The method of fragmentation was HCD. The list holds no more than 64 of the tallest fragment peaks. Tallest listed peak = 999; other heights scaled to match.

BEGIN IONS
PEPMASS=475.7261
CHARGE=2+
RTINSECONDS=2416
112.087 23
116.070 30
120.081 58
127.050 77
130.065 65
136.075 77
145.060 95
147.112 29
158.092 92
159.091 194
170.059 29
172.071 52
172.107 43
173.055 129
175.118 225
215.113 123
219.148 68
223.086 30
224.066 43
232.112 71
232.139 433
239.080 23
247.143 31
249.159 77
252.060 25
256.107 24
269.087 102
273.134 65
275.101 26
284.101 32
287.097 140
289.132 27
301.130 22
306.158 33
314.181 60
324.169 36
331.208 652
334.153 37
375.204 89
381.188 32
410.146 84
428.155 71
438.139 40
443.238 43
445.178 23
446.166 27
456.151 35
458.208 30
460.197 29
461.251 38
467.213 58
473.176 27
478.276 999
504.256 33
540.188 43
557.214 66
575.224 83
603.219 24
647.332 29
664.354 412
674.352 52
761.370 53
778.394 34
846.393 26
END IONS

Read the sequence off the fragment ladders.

A neutral mass of 949.438 Da follows from the precursor at m/z 475.7261 with charge 2+.

We read the y series from the C-terminus, starting from water plus a proton (19.018):
y1 175.118: +156.100 = R
y2 232.139: +57.021 = G
y3 331.208: +99.069 = V
y4 478.276: +147.068 = F
y5 664.354: +186.078 = W
y6 778.394: +114.040 = N
Subtract the last y ion from the whole peptide (MH+): 172.05 = a gap consistent with D + G

For the b series, read from the N-terminus and start from a proton (1.007):
b2 173.055: +172.048 = a gap consistent with D + G
b3 287.097: +114.042 = N
b4 473.176: +186.079 = W

Reading, N- to C-terminus: [172.048]NWFVGR (unresolved stretches are given as masses).

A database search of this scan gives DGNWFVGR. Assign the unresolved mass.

DG weighs 172.048, for the gap of 172.048.
Whole peptide: calculated 949.441 Da, measured 949.438.

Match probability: 99%
Labelled peaks: immonium R-NH3 112.087, immonium F 120.081, a2+ 145.060, y1-NH3+ 158.092, immonium W 159.091, int(GN) 172.071, b2+ 173.055, y1+ 175.118, y2-NH3+ 215.113, int(FV-CO) 219.148, y2+ 232.139, int(FV) 247.143, b3-H2O+ 269.087, int(NW-CO) 273.134, b3+ 287.097, int(NW) 301.130, int(WF-CO) 306.158, y3-NH3+ 314.181, y5-NH3++ 324.169, y3+ 331.208, int(WF) 334.153, y6-NH3++ 381.188, a4+ 445.178, b4-NH3+ 456.151, y4-NH3+ 461.251, p-NH3++ 467.213, b4+ 473.176, y4+ 478.276, b5-NH3+ 603.219, y5-NH3+ 647.332, y5+ 664.354, y6-NH3+ 761.370, y6+ 778.394